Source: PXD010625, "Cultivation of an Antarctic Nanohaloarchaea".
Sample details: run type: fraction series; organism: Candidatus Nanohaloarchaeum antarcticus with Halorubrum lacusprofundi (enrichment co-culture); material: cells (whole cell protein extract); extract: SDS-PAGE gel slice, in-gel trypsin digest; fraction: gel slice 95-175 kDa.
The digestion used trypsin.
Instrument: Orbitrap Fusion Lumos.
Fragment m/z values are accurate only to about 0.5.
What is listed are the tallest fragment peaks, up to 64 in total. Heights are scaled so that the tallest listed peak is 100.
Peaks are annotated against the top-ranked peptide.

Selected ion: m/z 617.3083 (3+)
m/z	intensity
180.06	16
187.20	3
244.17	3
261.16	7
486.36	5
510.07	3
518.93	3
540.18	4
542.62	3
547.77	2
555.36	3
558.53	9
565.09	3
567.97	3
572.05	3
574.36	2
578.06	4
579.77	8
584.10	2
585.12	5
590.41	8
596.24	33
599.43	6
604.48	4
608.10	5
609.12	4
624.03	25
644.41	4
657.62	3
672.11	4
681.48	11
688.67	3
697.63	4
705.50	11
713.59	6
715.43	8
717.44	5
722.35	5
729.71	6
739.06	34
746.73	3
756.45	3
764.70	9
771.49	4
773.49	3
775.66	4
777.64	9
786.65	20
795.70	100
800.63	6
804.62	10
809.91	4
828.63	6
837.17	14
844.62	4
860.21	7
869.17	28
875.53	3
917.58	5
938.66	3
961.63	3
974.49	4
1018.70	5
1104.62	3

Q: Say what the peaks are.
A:
486.36 y4
644.41 y6
715.43 y7
961.63 y9
624.03 y11^2
681.48 y12^2
739.06 y13^2
795.70 y14^2
869.17 y15^2
579.77 y15^3
261.16 b2
518.93 b8^2
786.65 y14-H2O^2

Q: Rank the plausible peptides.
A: {"LM(+15.99)LDDERFVAGTHTTK": "high"}